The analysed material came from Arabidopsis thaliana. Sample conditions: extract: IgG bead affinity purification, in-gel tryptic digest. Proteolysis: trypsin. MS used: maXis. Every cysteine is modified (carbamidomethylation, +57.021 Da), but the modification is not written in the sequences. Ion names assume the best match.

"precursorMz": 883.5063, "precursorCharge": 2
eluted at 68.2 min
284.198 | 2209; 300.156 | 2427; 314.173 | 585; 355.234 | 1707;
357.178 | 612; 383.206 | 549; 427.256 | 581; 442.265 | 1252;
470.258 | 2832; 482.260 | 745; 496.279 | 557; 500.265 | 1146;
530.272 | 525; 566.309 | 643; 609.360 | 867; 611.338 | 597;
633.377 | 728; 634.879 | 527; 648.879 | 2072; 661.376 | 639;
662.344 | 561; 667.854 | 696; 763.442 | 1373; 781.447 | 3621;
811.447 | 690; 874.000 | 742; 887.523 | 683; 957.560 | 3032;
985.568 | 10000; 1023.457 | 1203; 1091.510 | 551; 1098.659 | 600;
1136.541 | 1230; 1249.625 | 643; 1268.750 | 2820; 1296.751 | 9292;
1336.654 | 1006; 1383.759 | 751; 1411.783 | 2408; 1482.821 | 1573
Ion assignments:
mz,ion
662.34,y6+
985.57,y9+
1098.66,y10+
1296.75,y12+
648.88,y12++
1411.78,y13+
1482.82,y14+
284.20,b3+
355.23,b4+
470.26,b5+
781.45,b8+
763.44,b8-H2O+
442.27,a5+
300.16,int LAD
Rank 1: GLLADPTLPLLTDSALR, probability 0.90
Modifications: none; Intensity explained: 64%; Neutral mass: 1764.998 Da; Residues the ladder does not order: G1-L3, P6-T7, P9-L11, T12-R17
Likely interfering peptide: EALLSLLQEDEFIDK [z=2] - b3+ 314.17, b4+ 427.26, y8+ 1023.46, y9+ 1136.54, y10+ 1249.63